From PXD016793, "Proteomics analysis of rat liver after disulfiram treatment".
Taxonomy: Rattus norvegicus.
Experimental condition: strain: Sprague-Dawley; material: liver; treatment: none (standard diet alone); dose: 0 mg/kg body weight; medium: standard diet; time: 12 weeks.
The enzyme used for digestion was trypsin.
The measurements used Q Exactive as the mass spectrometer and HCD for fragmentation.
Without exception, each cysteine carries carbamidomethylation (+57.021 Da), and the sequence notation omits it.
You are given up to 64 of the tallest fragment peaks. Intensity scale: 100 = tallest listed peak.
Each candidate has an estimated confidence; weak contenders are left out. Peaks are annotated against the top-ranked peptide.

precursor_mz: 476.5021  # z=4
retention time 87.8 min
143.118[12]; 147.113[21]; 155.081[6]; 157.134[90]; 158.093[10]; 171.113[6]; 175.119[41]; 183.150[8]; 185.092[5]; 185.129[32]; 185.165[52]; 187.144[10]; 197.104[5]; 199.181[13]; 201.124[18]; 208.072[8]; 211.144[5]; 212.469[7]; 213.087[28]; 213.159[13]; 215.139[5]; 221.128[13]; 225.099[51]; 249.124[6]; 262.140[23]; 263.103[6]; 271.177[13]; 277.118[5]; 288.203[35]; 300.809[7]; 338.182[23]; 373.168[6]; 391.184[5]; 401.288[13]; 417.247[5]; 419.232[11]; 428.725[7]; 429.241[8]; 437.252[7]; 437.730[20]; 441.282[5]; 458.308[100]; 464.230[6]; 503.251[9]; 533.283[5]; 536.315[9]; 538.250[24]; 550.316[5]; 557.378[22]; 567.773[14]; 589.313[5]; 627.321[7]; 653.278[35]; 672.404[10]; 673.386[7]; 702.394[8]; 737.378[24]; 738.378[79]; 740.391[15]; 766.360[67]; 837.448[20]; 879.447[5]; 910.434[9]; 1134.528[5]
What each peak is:
175.119  y1
288.203  y2
401.288  y3
458.308  y4
557.378  y5
672.404  y6
225.099  b2
338.182  b3
437.252  b4
536.315  b5
673.386  b6
437.730  b8 2+
503.251  b9 2+
1134.528  b10
567.773  b10 2+
158.093  y1-NH3
271.177  y2-NH3
441.282  y4-NH3
428.725  b8-H2O 2+
197.104  a2
Ranked matches:
  SHLVVHSNMEPDVGLLR 0.99
Molecular formula: C82H135N25O25S; Error: +0.6 ppm; Explained intensity: 35%; Backbone bonds with an ion: 14 of 16; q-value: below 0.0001; Species: Rattus norvegicus; Order taken from the database: S1-H2, S7-N8
Further peaks fit a co-eluting peptide: ALLDFEDK (2+), giving y1 147.113, b2 185.129, y2 262.140, y3 391.184, y4 538.250, y5 653.278, y6 766.360, y7 879.447